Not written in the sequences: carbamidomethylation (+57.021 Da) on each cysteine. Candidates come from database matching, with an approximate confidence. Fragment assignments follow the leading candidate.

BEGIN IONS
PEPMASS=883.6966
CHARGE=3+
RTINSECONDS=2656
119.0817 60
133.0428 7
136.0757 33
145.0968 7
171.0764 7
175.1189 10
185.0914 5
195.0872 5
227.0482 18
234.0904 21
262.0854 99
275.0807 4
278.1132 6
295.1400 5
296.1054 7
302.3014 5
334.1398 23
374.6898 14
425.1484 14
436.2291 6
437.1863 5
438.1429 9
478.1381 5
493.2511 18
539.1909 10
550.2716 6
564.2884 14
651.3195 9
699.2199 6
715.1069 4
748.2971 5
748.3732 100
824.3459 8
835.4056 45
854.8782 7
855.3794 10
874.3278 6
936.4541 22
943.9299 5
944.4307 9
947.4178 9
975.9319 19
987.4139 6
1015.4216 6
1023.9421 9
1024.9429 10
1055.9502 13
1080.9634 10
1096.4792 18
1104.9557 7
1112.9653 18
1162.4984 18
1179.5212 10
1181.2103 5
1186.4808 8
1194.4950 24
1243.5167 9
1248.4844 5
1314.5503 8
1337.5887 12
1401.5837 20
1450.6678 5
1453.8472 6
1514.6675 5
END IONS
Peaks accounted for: 175.1189 = y1+ +R, 436.2291 = y4+ +GGF, 493.2511 = y5+ +G, 564.2884 = y6+ +A, 651.3195 = y7+ +S, 748.3732 = y8+ +P, 374.6898 = y8++, 835.4056 = y9+ +S, 936.4541 = y10+ +T, 1096.4792 = y11+ +C, 1243.5167 = y12+ +M[Oxidation], 1314.5503 = y13+ +A, 1401.5837 = y14+ +S, 1514.6675 = y15+ +I, 854.8782 = y17++ +GH, 947.4178 = y19++ +GQ, 975.9319 = y20++ +G, 1055.9502 = y21++ +C, 1112.9653 = y22++ +N, 1194.4950 = y23++ +Y, 262.0854 = b2+ +TC, 425.1484 = b3+ +Y, 539.1909 = b4+ +N, 699.2199 = b5+ +C, 1248.4844 = b11+, 1179.5212 = y12-CH4SO+, 1337.5887 = y14-CH4SO+, 1450.6678 = y15-CH4SO+, 943.9299 = y20-CH4SO++, 1023.9421 = y21-CH4SO++, 1080.9634 = y22-CH4SO++, 1162.4984 = y23-CH4SO++, 234.0904 = a2+, 185.0914 = int. SP, 195.0872 = int. GH, 275.0807 = int. NC, 278.1132 = int. YN, 438.1429 = int. CYN, 133.0428 = immonium C(cam), 136.0757 = immonium Y, 855.3794 = y17++ isotope, 944.4307 = y20-CH4SO++ isotope
Peptide call: TCYNCGGQGHISAM[Oxidation]CTSPSAGGGFR
Match probability: 99%
Lower-ranked matches: none close
Mods: oxidation on M14
Monoisotopic mass: 2648.0625 Da
Matched intensity: 76%
Backbone bonds with an ion: 19 of 24
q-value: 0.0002
From protein: Zinc knuckle domain protein (A0A0F7SHP6)
Neutral mass: 2648.068 Da
Residues whose order the peaks leave open: T1-C2, G7-Q8, G9-H10, G22-F24

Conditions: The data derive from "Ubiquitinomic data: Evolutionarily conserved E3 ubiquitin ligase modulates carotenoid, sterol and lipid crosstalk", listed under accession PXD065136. Sample from Phaffia rhodozyma. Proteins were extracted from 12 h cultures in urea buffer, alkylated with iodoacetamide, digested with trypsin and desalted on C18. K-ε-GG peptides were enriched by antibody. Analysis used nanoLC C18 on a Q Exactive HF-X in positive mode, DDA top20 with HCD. Experimental condition: strain: CBS 6938; genotype: wild type; material: cells; time: 12 h culture; extract: K-ε-GG ubiquitin remnant peptide enrichment. Digestion: trypsin. These are HCD spectra acquired on Q Exactive HF-X.